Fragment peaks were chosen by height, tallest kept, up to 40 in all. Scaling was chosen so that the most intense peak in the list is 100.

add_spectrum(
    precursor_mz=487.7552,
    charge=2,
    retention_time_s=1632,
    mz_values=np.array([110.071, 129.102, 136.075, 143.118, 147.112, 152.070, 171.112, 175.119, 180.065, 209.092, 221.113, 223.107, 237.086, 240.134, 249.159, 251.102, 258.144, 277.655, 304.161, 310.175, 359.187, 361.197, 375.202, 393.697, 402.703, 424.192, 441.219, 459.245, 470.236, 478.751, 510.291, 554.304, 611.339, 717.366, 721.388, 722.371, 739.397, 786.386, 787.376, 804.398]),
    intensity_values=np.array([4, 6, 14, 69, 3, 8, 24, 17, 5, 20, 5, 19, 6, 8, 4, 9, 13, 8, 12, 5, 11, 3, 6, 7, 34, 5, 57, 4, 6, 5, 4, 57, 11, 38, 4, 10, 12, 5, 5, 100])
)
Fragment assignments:
110.07: imm H
136.08: imm Y
143.12: a2+
171.11: b2+
175.12: y1+
223.11: int(SY-CO)
240.13: b3-H2O+
251.10: int(SY)
258.14: b3+
277.66: y4++
304.16: y2+
359.19: y5++
393.70: y6-H2O++
402.70: y6++
424.19: y3-NH3+
441.22: y3+
459.25: y7++
478.75: precursor-H2O++
554.30: y4+
717.37: y5+
786.39: y6-H2O+
787.38: y6-NH3+
804.40: y6+
Proposed sequence: GLSYIHQ(+0.98)R, high
Mods: deamidation on Q7
Theoretical neutral mass: 973.4981 Da
Intensity explained: 82%
Protein's organism: Homo sapiens

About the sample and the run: The sample is from Homo sapiens. Protease for the digest: trypsin. These are HCD spectra.